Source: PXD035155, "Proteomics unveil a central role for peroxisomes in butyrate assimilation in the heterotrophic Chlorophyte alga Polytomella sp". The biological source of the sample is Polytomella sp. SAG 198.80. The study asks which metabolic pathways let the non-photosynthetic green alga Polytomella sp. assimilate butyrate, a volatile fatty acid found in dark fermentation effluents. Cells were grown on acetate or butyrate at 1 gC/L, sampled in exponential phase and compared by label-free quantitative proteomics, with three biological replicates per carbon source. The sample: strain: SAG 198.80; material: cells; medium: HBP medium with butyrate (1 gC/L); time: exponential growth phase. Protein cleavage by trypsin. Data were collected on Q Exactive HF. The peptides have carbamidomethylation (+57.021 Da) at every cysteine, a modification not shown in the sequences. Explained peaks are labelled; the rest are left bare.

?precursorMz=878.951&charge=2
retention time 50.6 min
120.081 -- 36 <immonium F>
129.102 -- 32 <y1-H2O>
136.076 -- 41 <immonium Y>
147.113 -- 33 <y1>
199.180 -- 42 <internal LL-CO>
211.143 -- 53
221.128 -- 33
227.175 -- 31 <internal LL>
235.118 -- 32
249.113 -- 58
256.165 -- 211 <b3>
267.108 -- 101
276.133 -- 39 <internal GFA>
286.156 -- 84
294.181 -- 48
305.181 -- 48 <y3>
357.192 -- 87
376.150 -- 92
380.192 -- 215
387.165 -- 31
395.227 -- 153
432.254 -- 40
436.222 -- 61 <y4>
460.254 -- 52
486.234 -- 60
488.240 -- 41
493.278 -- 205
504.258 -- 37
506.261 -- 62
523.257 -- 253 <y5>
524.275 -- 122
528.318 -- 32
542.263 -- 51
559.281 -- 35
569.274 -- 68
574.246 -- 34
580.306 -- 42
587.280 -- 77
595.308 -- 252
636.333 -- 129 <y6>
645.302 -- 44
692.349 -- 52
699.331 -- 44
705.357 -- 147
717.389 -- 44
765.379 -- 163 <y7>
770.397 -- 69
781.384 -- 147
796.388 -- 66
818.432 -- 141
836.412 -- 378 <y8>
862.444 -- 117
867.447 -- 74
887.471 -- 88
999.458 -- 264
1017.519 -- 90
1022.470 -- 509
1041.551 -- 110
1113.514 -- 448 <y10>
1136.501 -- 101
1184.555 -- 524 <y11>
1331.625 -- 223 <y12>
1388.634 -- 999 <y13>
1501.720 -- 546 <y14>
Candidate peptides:
  AALLGFANYAELSMASK	0.99
Mods: none
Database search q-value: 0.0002
Residues whose order the peaks leave open: A1-L3, N8-Y9, A15-S16